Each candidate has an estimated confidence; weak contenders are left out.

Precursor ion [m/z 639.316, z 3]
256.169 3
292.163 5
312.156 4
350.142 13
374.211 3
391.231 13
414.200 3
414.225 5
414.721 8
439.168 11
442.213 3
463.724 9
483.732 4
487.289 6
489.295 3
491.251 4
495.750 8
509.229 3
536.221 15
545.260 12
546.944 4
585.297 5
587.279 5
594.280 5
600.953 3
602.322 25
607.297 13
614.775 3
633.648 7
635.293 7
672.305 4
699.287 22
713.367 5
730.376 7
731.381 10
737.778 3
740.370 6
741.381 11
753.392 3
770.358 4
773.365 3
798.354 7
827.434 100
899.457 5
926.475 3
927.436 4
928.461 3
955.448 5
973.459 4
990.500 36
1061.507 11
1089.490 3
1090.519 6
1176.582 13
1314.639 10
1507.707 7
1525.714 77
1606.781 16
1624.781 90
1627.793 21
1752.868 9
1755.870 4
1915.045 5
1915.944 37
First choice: YKVPDHWYPQDLQAR
Reliability: near certain
Modified residues: none; Elemental formula: C89H126N24O24; Monoisotopic mass: 1914.9377 Da; Matched intensity: 77%; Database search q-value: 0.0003; Order taken from the database: P4-H6, Q13-R15
Annotation: y7+ = 827.434; y13+ = 1624.781; y12+ = 1525.714; prec+ = 1915.944; y8+ = 990.500; y5+ = 602.322; int. PDHWY = 699.287; y13-H2O+ = 1606.781; int. PDHW = 536.221; int. PDH = 350.142; b3+ = 391.231; y9+ = 1176.582; b8++ = 545.260; a8+ = 1061.507; int. DHW = 439.168; b10+ = 1314.639; y14+ = 1752.868; b7++ = 463.724; y8++ = 495.750; y12-H2O+ = 1507.707; y6+ = 730.376; prec-NH3+++ = 633.648; b6+ = 740.370; y4+ = 487.289; y6-NH3+ = 713.367; b2+ = 292.163; y7++ = 414.225; b5-H2O+ = 585.297; int. VPD = 312.156; y8-NH3+ = 973.459; b8+ = 1089.490; y3+ = 374.211

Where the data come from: The material is from Mus musculus. Digested with trypsin. What were the spectra measured on? timsTOF Pro. These are deconvoluted peaks, so an ion of higher charge, the precursor included, can appear at its 1+ m/z.